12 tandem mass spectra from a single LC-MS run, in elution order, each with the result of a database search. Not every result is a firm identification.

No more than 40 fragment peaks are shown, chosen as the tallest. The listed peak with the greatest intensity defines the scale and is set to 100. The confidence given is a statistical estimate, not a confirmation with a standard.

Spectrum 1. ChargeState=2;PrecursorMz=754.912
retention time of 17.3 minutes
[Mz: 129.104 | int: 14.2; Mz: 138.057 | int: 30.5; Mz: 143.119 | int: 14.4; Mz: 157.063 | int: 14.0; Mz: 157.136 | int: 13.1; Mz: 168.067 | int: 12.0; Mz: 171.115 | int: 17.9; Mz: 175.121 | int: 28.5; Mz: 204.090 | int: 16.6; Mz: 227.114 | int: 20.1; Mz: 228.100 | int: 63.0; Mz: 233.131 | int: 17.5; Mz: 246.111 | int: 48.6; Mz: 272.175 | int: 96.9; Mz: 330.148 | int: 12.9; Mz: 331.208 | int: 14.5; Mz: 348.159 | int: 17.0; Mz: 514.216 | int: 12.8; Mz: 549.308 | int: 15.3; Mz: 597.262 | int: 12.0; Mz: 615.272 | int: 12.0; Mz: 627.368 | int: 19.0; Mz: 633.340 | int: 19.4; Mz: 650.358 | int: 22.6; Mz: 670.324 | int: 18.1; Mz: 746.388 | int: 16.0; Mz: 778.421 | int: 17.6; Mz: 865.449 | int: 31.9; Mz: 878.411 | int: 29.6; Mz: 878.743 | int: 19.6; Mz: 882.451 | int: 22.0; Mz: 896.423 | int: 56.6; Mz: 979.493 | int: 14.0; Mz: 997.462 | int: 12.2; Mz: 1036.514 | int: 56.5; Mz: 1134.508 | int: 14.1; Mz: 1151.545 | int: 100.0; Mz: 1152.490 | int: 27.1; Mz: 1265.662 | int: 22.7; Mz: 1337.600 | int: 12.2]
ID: SRPGAQGVEPQNLR
Confidence in the match: moderate
Precursor neutral mass: 1507.809 Da
Matched peaks: 175.121 -> y1, 227.114 -> b2-NH3, 627.368 -> y5, 633.340 -> y12++, 746.388 -> prec-NH3++, 882.451 -> b9, 979.493 -> b10, 1265.662 -> y12

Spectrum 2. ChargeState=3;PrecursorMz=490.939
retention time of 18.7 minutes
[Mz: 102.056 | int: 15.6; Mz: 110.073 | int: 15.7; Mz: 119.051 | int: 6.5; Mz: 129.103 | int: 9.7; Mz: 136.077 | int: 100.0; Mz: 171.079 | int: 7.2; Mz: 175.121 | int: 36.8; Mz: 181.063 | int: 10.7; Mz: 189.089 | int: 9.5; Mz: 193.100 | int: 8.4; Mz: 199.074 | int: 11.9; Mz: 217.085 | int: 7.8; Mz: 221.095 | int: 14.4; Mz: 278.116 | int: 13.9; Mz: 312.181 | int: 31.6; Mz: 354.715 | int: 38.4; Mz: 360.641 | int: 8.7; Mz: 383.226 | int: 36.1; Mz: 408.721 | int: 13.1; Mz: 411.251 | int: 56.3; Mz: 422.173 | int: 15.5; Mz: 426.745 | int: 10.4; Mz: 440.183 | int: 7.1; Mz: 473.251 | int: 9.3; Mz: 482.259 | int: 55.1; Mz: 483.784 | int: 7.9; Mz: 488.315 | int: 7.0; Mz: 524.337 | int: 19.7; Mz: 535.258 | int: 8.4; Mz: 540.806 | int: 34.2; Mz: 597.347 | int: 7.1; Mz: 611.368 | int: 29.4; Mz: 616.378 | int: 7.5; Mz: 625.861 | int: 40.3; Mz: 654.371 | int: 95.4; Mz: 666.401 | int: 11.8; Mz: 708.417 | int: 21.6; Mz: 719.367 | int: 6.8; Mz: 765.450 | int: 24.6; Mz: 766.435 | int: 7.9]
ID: YGGLNSGRPVTPPR
Confidence in the match: very strong
Molecular formula: C64H103N21O19
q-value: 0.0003
Precursor neutral mass: 1469.795 Da
Termini: one end was not made by the enzyme
Order taken from the database: S6-R8, P9-P13
Matched peaks: 136.077 -> imm(Y), 175.121 -> y1, 193.100 -> a2, 221.095 -> b2, 278.116 -> b3, 483.784 -> y9++, 540.806 -> y10++, 597.347 -> y11++, 625.861 -> y12++, 654.371 -> y13++, 666.401 -> y6

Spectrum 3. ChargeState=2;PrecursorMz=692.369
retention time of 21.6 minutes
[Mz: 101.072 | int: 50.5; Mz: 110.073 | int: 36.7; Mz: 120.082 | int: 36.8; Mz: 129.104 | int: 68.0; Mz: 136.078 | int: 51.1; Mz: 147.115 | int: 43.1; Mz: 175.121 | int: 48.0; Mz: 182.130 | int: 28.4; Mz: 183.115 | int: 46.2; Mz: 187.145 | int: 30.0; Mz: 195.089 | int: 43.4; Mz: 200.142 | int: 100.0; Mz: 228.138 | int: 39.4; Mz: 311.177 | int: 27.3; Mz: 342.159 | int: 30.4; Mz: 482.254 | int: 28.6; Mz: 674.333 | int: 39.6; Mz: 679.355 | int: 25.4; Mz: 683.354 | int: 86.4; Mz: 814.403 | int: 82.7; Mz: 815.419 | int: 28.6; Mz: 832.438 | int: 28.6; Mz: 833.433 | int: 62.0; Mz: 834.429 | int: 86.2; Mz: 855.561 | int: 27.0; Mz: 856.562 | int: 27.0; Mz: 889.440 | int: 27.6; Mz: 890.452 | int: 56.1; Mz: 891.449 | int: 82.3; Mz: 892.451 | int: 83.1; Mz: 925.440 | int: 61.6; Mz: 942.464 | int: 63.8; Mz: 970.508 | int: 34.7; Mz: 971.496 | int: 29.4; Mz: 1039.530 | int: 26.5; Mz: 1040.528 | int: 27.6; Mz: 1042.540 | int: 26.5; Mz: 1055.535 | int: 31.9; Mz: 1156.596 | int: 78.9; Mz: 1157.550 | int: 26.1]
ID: QVTIQSSGTFSTK
Confidence in the match: very strong
Molecular formula: C59H98N16O22
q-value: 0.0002
Precursor neutral mass: 1382.723 Da
Termini: one end was not made by the enzyme
Order taken from the database: Q1-V2, S6-T9, F10-T12
Matched peaks: 101.072 -> a1, 120.082 -> imm(F), 129.104 -> y1-H2O, 147.115 -> y1, 200.142 -> a2, 228.138 -> b2, 311.177 -> b3-H2O, 482.254 -> y4, 683.354 -> prec-H2O++, 814.403 -> y8, 925.440 -> y9-NH3, 942.464 -> y9, 1055.535 -> y10, 1156.596 -> y11

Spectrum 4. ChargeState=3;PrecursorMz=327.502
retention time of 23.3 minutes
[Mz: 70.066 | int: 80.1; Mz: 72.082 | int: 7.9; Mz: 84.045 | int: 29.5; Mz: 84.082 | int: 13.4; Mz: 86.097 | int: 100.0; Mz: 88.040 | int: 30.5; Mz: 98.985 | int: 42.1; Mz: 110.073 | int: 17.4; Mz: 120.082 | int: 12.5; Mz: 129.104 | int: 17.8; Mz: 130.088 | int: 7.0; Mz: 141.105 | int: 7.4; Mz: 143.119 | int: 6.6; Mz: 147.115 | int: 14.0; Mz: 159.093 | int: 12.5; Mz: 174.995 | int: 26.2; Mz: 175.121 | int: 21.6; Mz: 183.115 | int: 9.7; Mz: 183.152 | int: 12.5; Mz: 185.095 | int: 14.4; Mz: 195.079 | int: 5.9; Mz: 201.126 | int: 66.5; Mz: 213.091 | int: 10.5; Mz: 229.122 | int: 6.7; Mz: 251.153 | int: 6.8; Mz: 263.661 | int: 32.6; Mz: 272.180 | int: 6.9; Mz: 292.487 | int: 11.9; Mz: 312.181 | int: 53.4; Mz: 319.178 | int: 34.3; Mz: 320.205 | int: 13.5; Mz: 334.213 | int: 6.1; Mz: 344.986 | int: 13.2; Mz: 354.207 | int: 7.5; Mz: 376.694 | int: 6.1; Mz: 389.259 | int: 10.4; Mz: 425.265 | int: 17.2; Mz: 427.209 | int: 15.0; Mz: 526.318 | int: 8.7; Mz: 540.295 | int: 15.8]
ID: DLDPLDHR
Confidence in the match: very strong
Molecular formula: C41H65N13O15
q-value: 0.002
Precursor neutral mass: 979.484 Da
Termini: one end was not made by the enzyme
Order taken from the database: D1-L2
Matched peaks: 70.066 -> imm(P), 86.097 -> imm(L/I), 88.040 -> a1, 110.073 -> imm(H), 175.121 -> y1, 185.095 -> int(DP-CO), 201.126 -> a2, 213.091 -> int(DP), 229.122 -> b2, 312.181 -> y2, 319.178 -> y5++, 376.694 -> y6++, 427.209 -> y3, 540.295 -> y4

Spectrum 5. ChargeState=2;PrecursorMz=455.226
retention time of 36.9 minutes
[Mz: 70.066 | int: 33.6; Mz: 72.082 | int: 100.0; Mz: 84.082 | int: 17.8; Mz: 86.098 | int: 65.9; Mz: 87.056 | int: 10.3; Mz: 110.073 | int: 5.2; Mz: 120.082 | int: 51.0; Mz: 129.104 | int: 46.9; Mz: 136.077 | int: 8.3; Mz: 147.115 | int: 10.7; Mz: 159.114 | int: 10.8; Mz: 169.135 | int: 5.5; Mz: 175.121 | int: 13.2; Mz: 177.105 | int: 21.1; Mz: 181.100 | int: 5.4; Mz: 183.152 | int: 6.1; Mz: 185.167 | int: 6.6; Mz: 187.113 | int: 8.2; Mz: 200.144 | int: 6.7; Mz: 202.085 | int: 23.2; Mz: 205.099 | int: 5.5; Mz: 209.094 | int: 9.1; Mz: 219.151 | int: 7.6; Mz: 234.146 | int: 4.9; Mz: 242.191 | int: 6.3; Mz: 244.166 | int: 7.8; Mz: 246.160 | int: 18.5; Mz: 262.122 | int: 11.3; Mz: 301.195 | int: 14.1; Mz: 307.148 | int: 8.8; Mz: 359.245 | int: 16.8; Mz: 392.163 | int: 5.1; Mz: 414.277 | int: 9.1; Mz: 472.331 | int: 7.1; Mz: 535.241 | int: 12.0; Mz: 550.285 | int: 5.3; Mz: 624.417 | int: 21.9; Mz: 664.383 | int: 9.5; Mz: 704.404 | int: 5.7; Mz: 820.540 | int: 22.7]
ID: FNLPMC[Carbamidomethyl]K
Confidence in the match: weak
Precursor neutral mass: 908.437 Da
Matched peaks: 70.066 -> imm(P), 84.082 -> imm(K-NH3), 86.098 -> imm(L/I), 87.056 -> imm(N), 120.082 -> imm(F), 147.115 -> y1, 262.122 -> b2, 307.148 -> y2, 535.241 -> y4

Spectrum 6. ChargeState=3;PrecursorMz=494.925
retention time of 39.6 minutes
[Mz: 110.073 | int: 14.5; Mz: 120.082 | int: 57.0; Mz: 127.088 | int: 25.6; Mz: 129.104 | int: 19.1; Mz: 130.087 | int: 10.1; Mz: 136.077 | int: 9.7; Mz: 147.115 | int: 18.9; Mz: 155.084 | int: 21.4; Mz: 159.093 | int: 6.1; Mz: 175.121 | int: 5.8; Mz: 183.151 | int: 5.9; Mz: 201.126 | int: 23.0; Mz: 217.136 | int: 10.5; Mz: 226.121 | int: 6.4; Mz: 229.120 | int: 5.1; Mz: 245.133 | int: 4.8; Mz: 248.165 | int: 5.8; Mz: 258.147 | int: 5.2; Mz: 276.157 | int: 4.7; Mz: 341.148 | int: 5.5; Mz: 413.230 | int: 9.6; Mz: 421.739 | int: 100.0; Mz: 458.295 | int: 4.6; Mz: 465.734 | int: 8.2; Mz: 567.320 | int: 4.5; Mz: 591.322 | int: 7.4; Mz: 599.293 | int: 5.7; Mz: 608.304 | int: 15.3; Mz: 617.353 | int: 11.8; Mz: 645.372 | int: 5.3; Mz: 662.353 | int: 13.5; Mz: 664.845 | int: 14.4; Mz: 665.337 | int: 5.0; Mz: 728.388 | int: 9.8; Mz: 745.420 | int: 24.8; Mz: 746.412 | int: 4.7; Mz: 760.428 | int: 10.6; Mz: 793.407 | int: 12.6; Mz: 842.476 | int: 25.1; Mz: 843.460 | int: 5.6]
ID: GPLGLDHMASSIER
Confidence in the match: strong
Molecular formula: C62H103N19O21S
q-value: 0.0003
Precursor neutral mass: 1481.753 Da
Termini: one end was not made by the enzyme
Order taken from the database: G1-P2, G4-D6, S10-E13
Matched peaks: 110.073 -> imm(H), 127.088 -> a2, 155.084 -> b2, 175.121 -> y1, 465.734 -> y8++, 591.322 -> y5, 599.293 -> y11-H2O++, 608.304 -> y11++, 662.353 -> y6, 664.845 -> y12++, 793.407 -> y7

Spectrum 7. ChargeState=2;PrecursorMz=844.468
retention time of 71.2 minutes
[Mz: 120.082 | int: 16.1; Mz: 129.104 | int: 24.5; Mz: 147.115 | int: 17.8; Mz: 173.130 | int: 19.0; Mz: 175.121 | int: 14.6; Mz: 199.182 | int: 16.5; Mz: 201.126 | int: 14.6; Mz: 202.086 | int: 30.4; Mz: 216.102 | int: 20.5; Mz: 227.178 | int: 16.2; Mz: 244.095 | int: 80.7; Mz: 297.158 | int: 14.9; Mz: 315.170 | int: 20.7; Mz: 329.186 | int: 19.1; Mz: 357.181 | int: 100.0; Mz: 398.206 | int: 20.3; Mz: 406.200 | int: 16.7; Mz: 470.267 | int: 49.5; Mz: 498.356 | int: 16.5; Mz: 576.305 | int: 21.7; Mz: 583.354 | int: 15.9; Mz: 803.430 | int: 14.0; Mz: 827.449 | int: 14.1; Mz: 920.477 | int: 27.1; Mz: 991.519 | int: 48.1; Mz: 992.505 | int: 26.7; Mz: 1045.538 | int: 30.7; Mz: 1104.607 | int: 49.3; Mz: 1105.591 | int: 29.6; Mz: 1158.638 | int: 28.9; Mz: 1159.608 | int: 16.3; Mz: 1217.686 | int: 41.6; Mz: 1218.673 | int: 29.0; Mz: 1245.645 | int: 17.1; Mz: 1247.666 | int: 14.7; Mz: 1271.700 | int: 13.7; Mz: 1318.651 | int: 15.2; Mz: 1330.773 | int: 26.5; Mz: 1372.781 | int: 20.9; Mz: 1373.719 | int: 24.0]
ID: NEIIILANTTNTELK with an M+1 precursor
Confidence in the match: moderate
Precursor neutral mass: 1686.921 Da (M+1 peak)
Matched peaks: 129.104 -> y1-H2O, 147.115 -> y1, 199.182 -> int(II-CO), 216.102 -> a2, 227.178 -> int(II), 244.095 -> b2, 329.186 -> a3, 357.181 -> b3, 470.267 -> b4, 583.354 -> b5, 920.477 -> y8, 991.519 -> y9, 1104.607 -> y10, 1217.686 -> y11, 1330.773 -> y12

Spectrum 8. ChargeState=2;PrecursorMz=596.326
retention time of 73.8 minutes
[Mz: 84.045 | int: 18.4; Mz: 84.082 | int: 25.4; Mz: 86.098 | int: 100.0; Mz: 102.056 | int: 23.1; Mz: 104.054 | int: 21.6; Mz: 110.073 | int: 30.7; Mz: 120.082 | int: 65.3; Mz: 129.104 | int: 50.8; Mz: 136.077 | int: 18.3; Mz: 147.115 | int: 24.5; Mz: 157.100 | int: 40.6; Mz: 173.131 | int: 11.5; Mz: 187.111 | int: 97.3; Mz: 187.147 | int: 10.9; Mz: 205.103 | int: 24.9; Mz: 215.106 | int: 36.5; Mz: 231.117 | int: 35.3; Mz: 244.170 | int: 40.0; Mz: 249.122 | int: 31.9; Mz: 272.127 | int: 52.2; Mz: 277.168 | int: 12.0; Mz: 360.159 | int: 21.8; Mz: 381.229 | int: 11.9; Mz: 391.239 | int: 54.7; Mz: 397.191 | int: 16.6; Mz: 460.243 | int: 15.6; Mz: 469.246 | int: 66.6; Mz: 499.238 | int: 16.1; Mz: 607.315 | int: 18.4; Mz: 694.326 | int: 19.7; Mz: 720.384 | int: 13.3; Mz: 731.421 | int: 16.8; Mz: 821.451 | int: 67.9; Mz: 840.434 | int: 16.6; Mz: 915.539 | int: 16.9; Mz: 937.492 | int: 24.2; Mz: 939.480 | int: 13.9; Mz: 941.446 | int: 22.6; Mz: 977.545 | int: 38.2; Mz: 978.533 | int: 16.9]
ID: DVGVTITDPFK
Confidence in the match: very strong
Molecular formula: C54H86N12O18
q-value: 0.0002
Precursor neutral mass: 1190.637 Da
Termini: one end was not made by the enzyme
Order taken from the database: D1-V2, T5-I6, T7-D8, P9-F10
Matched peaks: 84.082 -> imm(K-NH3), 86.098 -> imm(L/I), 120.082 -> imm(F), 129.104 -> y1-H2O, 147.115 -> y1, 157.100 -> int(VG), 187.111 -> a2, 215.106 -> b2, 272.127 -> b3, 360.159 -> int(DPF), 391.239 -> y3, 607.315 -> y5, 821.451 -> y7, 977.545 -> y9

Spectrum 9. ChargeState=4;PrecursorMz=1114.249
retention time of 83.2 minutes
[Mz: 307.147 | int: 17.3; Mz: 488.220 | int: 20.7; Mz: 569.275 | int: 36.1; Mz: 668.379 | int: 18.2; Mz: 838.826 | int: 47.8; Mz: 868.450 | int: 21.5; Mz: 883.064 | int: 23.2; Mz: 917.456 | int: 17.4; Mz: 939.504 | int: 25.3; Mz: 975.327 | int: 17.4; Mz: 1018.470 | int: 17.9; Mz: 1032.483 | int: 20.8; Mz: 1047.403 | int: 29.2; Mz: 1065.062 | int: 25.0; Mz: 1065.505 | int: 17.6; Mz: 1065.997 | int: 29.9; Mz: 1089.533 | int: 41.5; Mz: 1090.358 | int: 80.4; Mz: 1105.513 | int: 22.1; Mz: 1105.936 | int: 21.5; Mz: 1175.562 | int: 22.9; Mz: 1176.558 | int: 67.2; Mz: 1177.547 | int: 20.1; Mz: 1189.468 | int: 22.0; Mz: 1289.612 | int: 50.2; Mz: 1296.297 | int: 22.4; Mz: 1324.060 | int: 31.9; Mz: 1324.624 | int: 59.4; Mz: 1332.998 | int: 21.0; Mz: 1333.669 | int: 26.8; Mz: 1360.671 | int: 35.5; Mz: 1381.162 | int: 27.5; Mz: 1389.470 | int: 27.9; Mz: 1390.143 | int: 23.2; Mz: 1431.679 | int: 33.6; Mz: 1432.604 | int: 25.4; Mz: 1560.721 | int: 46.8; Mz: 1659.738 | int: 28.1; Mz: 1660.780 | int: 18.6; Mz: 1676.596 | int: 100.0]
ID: GVSLTNHHFYDESKPFTC[Carbamidomethyl]LDGSATIPFDQVN[Deamidated]DDYC[Carbamidomethyl]DC[Carbamidomethyl]K
Confidence in the match: weak
Precursor neutral mass: 4452.967 Da
Matched peaks: 307.147 -> y2, 488.220 -> int(PFDQ), 838.826 -> y13++, 975.327 -> y7, 1090.358 -> y8, 1381.162 -> b25-NH3++, 1560.721 -> b28-NH3++

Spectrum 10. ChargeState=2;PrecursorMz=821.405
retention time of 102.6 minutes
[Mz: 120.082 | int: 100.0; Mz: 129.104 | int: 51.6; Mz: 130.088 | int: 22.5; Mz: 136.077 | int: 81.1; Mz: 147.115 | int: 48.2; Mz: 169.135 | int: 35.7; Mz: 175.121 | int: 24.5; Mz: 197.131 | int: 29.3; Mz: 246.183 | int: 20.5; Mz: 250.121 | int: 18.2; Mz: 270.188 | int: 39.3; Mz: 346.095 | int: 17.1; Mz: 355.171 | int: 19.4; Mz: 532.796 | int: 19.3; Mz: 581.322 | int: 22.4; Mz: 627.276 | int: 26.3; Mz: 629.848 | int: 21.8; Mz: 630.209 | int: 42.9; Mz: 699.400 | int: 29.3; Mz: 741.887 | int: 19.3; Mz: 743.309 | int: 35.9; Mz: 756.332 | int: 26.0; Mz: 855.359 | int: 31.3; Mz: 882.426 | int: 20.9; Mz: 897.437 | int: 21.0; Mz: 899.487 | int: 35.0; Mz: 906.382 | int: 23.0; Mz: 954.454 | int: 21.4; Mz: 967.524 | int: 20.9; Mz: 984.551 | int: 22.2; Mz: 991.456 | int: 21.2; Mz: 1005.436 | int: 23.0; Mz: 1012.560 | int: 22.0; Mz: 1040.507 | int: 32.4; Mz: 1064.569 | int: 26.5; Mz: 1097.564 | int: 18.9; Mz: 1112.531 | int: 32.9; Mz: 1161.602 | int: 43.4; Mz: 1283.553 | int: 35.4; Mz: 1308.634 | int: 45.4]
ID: DDDFHIYVYDLVK
Confidence in the match: very strong
Molecular formula: C77H108N16O24
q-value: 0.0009
Precursor neutral mass: 1640.795 Da
Termini: one end was not made by the enzyme
Order taken from the database: F4-H5, Y9-D10
Matched peaks: 120.082 -> imm(F), 129.104 -> y1-H2O, 130.088 -> y1-NH3, 136.077 -> imm(Y), 147.115 -> y1, 246.183 -> y2, 346.095 -> b3, 630.209 -> b5, 743.309 -> b6, 899.487 -> y7, 906.382 -> b7, 1005.436 -> b8, 1012.560 -> y8, 1283.553 -> b10

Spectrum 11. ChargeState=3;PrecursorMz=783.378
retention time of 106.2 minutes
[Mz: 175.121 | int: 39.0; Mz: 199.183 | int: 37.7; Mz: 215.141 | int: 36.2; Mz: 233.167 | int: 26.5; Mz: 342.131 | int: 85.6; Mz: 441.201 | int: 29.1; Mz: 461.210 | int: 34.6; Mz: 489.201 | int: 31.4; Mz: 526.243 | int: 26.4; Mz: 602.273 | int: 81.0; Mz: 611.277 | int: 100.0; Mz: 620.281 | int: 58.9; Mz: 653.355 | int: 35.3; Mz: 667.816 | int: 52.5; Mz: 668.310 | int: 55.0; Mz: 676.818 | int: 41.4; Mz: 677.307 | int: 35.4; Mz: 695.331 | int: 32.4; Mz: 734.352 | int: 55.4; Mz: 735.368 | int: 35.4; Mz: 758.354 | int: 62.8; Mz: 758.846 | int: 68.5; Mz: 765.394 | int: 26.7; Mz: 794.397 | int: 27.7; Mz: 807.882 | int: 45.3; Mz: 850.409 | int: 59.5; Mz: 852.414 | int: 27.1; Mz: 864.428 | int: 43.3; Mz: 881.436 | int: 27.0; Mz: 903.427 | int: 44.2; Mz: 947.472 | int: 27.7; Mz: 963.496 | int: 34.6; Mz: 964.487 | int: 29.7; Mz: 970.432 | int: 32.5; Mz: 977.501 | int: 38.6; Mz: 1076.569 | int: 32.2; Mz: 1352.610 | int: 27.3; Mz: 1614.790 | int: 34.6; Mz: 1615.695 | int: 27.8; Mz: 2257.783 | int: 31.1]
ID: RPDHPDFDASTLYVPEDFLN
Confidence in the match: strong
Molecular formula: C106H150N26O35
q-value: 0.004
Precursor neutral mass: 2347.112 Da
Termini: one end was not made by the enzyme
Order taken from the database: R1-A9, S10-T11, P15-N20
Matched peaks: 342.131 -> int(PED), 441.201 -> int(VPED), 489.201 -> int(PEDF), 526.243 -> b9++, 611.277 -> b11-H2O++, 620.281 -> b11++, 667.816 -> b12-H2O++, 668.310 -> b12-NH3++, 676.818 -> b12++, 734.352 -> y6, 758.354 -> b13++, 807.882 -> b14++, 1352.610 -> b12, 1614.790 -> b14

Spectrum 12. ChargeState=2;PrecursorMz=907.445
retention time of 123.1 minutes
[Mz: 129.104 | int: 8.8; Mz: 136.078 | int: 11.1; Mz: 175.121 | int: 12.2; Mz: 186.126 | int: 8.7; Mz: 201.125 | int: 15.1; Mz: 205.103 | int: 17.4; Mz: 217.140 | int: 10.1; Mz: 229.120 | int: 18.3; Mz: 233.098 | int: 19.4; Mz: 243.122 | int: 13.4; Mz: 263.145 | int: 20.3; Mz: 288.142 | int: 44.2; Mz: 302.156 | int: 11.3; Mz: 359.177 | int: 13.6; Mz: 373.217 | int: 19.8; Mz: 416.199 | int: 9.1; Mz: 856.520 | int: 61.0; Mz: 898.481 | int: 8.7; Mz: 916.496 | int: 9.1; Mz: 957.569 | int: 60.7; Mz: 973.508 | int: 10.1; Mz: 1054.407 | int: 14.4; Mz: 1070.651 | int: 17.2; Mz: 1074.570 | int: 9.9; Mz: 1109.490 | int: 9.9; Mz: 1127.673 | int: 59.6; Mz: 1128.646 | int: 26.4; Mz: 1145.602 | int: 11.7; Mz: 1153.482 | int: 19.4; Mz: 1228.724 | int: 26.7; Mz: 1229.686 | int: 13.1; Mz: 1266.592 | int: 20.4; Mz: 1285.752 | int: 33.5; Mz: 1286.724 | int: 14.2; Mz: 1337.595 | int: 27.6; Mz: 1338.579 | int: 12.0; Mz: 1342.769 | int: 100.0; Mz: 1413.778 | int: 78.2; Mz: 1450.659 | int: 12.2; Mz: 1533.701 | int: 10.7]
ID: VEEEDDAEHVLALTML
Confidence in the match: strong
Molecular formula: C77H124N18O30S
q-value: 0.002
Precursor neutral mass: 1812.875 Da
Termini: one end was not made by the enzyme
Order taken from the database: V1-E2, E3-H9, L11-A12, L13-T14, M15-L16
Matched peaks: 201.125 -> a2, 229.120 -> b2, 263.145 -> y2, 1054.407 -> b9, 1153.482 -> b10, 1337.595 -> b12, 1533.701 -> b14-H2O

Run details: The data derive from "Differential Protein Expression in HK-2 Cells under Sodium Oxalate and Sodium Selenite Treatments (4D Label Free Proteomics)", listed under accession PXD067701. Sampled organism(s): Homo sapiens. Peptides were generated by digestion with trypsin. Note that the data were acquired on Q Exactive with HCD fragmentation.